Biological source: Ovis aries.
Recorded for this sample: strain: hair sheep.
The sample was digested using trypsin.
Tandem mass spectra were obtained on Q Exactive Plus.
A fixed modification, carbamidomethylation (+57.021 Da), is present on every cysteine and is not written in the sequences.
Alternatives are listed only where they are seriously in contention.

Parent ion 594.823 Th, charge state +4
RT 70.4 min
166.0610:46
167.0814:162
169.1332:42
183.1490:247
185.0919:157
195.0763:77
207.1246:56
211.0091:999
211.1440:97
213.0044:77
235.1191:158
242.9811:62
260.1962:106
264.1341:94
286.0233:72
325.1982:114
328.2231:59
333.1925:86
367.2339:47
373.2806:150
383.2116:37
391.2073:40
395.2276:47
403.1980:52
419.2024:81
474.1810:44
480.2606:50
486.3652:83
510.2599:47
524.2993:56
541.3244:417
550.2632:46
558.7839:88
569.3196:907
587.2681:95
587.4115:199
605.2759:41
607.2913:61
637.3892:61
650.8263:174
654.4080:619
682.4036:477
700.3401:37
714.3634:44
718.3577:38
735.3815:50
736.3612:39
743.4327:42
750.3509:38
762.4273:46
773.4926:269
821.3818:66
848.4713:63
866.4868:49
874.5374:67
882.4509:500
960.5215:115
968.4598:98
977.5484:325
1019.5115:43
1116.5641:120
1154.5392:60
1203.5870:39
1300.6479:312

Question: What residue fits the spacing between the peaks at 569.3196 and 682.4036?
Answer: The residue mass of leucine or isoleucine (L/I) is 113.0841, which matches the gap of 113.0840.

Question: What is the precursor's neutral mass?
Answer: In daltons, 2375.263, from (m/z − 1.00728) × 4.

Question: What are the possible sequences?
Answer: RPAPFIPSPIPSPHPAYAFWK
How sure: firm

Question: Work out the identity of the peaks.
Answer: 325.1982 [b3], 333.1925 [y2], 395.2276 [internal IPSP], 403.1980 [internal PAYA], 419.2024 [internal PSPH], 480.2606 [y3], 510.2599 [y8++], 541.3244 [a5], 550.2632 [internal PAYAF], 558.7839 [y9++], 569.3196 [b5], 650.8263 [y11++], 654.4080 [a6], 682.4036 [b6], 714.3634 [y5], 762.4273 [b7-NH3], 848.4713 [b8-H2O], 866.4868 [b8], 882.4509 [y7], 1019.5115 [y8], 1116.5641 [y9], 1203.5870 [y10], 1300.6479 [y11]

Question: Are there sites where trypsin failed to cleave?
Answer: Zero.

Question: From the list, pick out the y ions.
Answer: y2, y3, y5, y7, y8, y9, y10 and y11.

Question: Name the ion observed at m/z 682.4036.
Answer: The identity of the m/z 682.4036 peak is b6: the first 6 residues (RPAPFI), charge 1+.

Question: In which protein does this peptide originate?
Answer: Putative WW-binding domain-containing protein (JEQ12_000823, A0A836AP73), residues 302 to 322 (shared; other genes: 1).